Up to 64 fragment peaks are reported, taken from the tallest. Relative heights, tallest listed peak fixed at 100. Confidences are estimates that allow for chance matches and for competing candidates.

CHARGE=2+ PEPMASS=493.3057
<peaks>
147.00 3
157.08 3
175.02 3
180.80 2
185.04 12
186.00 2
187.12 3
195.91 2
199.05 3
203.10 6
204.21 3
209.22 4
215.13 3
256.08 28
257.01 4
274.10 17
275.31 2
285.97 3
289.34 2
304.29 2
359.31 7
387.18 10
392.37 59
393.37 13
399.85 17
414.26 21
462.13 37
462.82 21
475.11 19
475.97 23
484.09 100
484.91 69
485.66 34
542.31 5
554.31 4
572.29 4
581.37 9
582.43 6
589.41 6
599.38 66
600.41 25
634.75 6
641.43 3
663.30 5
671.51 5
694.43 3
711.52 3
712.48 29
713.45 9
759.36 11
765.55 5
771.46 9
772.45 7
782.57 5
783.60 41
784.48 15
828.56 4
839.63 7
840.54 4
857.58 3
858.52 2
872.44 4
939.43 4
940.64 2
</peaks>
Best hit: LTKAASLPGK (leaning, 80%)
Precursor neutral mass: 984.597 Da
Annotation: 147.00 is y1, 771.46 is y8, 872.44 is y9, 215.13 is b2, 782.57 is b8, 839.63 is b9, 414.26 is y4 or b4, 484.09 is prec-H2O 2+, 840.54 is b9 iso1

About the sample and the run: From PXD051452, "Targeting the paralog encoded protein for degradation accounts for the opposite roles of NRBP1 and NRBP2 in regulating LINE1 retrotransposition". Organism(s): Homo sapiens. Sample details: strain: MCF-7; material: cells; extract: immunoprecipitate, in-gel trypsin digest. Protease for the digest: trypsin. MS2 resolution: low (0.5 m/z tolerance).